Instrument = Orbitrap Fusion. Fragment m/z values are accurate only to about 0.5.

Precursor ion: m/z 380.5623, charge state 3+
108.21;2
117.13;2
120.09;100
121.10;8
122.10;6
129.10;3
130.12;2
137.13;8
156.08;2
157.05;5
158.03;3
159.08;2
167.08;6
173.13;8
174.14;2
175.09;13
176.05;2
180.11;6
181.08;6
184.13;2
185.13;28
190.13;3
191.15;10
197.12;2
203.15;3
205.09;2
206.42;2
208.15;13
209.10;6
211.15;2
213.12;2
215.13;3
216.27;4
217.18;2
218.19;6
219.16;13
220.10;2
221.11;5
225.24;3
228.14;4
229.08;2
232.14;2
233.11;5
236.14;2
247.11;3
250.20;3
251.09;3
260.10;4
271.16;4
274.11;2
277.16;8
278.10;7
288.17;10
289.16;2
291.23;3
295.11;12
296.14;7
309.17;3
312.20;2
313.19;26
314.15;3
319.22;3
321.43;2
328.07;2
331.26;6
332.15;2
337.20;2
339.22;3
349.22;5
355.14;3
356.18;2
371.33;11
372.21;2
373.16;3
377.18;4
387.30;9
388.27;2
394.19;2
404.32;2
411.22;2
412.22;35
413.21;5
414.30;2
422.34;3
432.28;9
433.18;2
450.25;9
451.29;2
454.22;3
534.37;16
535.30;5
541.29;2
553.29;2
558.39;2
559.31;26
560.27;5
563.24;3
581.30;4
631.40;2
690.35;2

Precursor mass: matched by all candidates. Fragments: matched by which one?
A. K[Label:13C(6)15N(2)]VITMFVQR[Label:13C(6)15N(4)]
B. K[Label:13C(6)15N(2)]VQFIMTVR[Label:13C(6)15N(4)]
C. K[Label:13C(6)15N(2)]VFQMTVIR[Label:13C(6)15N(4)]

A, that is, K[Label:13C(6)15N(2)]VITMFVQR[Label:13C(6)15N(4)].

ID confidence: 99%
Fragment annotation: imm F 120.09, y3 412.22, y1 185.13, y4 559.31, y2 313.19, b2-NH3 219.16, a2 208.15, b3(2+) 175.09, y2-H2O 295.11, b4-H2O 432.28, b4 450.25, y6-H2O(2+) 387.30, b2-H2O 218.19, b3-H2O 331.26, b3 349.22, y4 isotope 560.27, y3 isotope 413.21, b5 581.30, y5 690.35, b4-H2O isotope 433.18, b4 isotope 451.29